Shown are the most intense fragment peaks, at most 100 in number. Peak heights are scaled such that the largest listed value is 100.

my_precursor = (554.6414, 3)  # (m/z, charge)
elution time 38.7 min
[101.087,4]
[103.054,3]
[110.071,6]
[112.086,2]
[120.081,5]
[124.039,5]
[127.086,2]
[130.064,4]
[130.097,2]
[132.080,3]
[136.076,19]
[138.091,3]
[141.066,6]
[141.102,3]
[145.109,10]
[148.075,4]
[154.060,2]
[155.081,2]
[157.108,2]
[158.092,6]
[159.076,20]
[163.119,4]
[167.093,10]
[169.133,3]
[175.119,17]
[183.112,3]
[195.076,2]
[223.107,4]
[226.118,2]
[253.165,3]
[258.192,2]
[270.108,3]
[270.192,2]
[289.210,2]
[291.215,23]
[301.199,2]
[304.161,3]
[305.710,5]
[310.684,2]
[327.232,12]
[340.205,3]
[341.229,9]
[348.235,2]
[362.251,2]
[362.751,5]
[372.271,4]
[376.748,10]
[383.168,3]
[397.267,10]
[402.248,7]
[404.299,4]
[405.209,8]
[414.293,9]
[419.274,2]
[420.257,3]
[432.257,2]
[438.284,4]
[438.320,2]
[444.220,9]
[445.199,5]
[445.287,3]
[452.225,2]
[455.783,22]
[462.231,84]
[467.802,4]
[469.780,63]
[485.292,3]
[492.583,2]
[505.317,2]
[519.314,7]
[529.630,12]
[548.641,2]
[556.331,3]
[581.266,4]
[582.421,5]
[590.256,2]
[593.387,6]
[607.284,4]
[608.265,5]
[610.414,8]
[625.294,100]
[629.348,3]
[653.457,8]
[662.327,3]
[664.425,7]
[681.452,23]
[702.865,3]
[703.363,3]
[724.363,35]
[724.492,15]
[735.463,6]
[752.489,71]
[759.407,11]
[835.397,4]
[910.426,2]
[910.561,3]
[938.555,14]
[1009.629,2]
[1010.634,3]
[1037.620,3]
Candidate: (+144.10)-LRPVAAE(+57.02)VYGTER, probability 0.90
Molecular formula: C70[13C]3H120N21[15N]O22; Precursor error: +0.3 ppm; Explained intensity: 72%; Cleavages seen: 11 of 12; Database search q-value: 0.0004; From protein: Lactotransferrin (LTF, P02788); Location: 93-105; Neutral mass: 1660.902 Da
Marked peaks: imm. R-NH3 = 112.09; imm. Y = 136.08; internal-GT-H2O = 141.07; tag ion = 145.11; y1-H2O = 157.11; y1-NH3 = 158.09; internal-GT = 159.08; y1 = 175.12; y4-NH3(2+) = 223.11; b1 = 258.19; y2 = 304.16; b4(2+) = 305.71; b5(2+) = 341.23; b6(2+) = 376.75; b2-NH3 = 397.27; y3 = 405.21; b2 = 414.29; y4-H2O = 444.22; y4-NH3 = 445.20; y4 = 462.23; b7(2+) = 469.78; b8(2+) = 519.31; prec-H2O(3+) = 548.64; a4 = 582.42; b4-NH3 = 593.39; y5-H2O = 607.28; y5-NH3 = 608.27; b4 = 610.41; y5 = 625.29; a5 = 653.46; b5-NH3 = 664.43; b5 = 681.45; y12(2+) = 702.87; y12(2+) iso1 = 703.36; y6 = 724.36; a6 = 724.49; b6-NH3 = 735.46; b6 = 752.49; y7 = 910.43; a7 = 910.56; b7 = 938.56; a8 = 1009.63; b8 = 1037.62

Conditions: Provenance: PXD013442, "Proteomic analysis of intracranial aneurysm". Origin (species): Homo sapiens. Conditions of this sample: material: brain vessel tissue; groups in itraq mix: control and three intracranial aneurysm subgroups (pooled). The proteins were cleaved with trypsin. Precursors were fragmented using HCD; instrument: LTQ Orbitrap.